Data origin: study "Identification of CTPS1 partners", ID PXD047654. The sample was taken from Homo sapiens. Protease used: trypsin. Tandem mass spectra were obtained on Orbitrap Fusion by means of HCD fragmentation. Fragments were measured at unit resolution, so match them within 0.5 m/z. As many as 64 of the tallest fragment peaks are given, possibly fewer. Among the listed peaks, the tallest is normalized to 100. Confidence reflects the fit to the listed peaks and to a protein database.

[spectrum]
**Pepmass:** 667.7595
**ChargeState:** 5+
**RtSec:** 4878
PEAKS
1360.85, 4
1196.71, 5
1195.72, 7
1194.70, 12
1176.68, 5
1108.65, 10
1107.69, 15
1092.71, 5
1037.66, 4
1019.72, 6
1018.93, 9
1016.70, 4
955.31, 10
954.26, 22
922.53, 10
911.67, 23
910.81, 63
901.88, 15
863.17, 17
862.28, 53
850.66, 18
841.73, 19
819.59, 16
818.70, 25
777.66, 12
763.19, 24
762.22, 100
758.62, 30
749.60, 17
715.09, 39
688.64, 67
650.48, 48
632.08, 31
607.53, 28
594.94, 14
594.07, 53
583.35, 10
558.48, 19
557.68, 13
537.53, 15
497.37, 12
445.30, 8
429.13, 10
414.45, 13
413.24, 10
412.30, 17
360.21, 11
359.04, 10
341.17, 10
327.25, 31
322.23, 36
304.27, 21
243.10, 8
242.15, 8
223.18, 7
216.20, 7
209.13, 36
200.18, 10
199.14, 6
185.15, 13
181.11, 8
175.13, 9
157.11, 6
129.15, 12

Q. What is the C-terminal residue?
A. Residue: arginine (R).

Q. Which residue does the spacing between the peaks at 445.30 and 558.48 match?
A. Observed 113.18, residue mass 113.08, matched to leucine or isoleucine (L/I).

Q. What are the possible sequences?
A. HAIPSAERGPGLLESPSIFNFTADRLINGVR (99%)

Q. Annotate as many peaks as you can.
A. 157.11 (y1-H2O) | 175.13 (y1) | 181.11 (a2) | 209.13 (b2) | 223.18 (y4^2) | 304.27 (b3-H2O) | 322.23 (b3) | 414.45 (y7^2) | 445.30 (y4) | 537.53 (b11^2) | 558.48 (y5) | 594.07 (b12^2) | 607.53 (y16^3) | 650.48 (b13^2) | 688.64 (y12^2) | 715.09 (b14^2) | 749.60 (b15-H2O^2) | 758.62 (b15^2) | 762.22 (y13^2) | 818.70 (y14^2) | 841.73 (b17-H2O^2) | 850.66 (b17^2) | 862.28 (y15^2) | 910.81 (y16^2) | 954.26 (y17^2) | 1016.70 (b10) | 1018.93 (y18^2) | 1037.66 (b20^2)

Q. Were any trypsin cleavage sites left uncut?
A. Yes: after R8 and R25 (2 in all).